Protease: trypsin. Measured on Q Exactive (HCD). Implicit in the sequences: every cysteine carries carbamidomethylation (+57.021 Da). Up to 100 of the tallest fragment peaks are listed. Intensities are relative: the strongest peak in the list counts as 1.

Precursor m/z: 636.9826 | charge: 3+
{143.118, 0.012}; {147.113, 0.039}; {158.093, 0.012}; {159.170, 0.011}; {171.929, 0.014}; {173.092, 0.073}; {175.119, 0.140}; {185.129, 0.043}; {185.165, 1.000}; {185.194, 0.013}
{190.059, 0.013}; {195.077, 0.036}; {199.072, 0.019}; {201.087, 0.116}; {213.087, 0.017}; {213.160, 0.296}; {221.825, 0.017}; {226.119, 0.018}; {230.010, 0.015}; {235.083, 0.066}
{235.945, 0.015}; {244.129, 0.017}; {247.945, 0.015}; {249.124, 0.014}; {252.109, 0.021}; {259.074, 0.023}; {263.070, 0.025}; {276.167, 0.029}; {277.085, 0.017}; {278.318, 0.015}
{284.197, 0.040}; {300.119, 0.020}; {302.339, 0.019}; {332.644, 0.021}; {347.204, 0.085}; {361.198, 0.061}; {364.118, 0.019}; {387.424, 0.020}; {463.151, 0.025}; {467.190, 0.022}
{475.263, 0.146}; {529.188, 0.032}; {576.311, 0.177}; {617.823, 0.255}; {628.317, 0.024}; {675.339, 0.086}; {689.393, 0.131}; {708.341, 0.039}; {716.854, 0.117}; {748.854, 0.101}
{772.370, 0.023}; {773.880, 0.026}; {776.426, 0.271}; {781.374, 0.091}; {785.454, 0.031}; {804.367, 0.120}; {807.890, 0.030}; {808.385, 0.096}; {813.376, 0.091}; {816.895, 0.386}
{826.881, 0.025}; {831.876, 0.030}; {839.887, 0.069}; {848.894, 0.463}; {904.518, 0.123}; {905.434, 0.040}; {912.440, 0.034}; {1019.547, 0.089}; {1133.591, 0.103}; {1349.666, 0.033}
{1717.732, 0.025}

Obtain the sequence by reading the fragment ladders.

The uncharged mass of the precursor at m/z 636.9826 (3+) is 1907.926 Da.

Here is the y series, read from the C-terminus and starting from water plus a proton (19.018):
y1 175.119: +156.101 = R
y2 276.167: +101.048 = T
y3 347.204: +71.037 = A
y4 475.263: +128.059 = Q
y5 576.311: +101.048 = T
y6 689.393: +113.082 = L/I
y7 776.426: +87.033 = S
y8 904.518: +128.092 = K
y9 1019.547: +115.029 = D
y10 1133.591: +114.044 = N
y12 1349.666: +216.075 = maybe D + T, or E + S; order not shown
From the last y ion up to MH+: 559.27 = a stretch that the mass alone does not identify

b ions in order from the N-terminus, measured from a proton (1.007):
b2 213.160: +212.153 = maybe L/I + V; order not shown
b3 284.197: +71.037 = A

b 284.197 plus y 1349.666 differs from the neutral mass plus two protons by 276.08 = maybe E + M(+15.99); order not shown

Partial sequence: [212.153]A[276.08][216.075]NDKSLTQATR. L = Leu or Ile.

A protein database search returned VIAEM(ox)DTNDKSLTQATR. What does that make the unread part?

212.153: VI, 212.152 by calculation
276.08: EM(ox), 276.078 by calculation
216.075: DT, 216.075 by calculation
Whole peptide: calculated 1907.926 Da, measured 1907.926.

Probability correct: 99%
Explained peaks: 158.093 -> y1-NH3 | 173.092 -> int AT | 175.119 -> y1 | 185.129 -> int IA | 185.165 -> a2 | 201.087 -> int AE | 213.160 -> b2 | 244.129 -> int DK | 259.074 -> int EM(ox)-H2O | 263.070 -> int M(ox)D | 276.167 -> y2 | 277.085 -> int EM(ox) | 284.197 -> b3 | 347.204 -> y3 | 364.118 -> int M(ox)DT | 463.151 -> int AEM(ox)D | 475.263 -> y4 | 576.311 -> y5 | 617.823 -> y11^2 | 675.339 -> y12^2 | 689.393 -> y6 | 716.854 -> y13-CH4SO^2 | 748.854 -> y13^2 | 776.426 -> y7 | 781.374 -> y14-CH4SO^2 | 804.367 -> y14-H2O^2 | 808.385 -> b15-H2O^2 | 813.376 -> y14^2 | 816.895 -> y15-CH4SO^2 | 839.887 -> y15-H2O^2 | 848.894 -> y15^2 | 904.518 -> y8 | 905.434 -> y16^2 | 1019.547 -> y9 | 1133.591 -> y10 | 1349.666 -> y12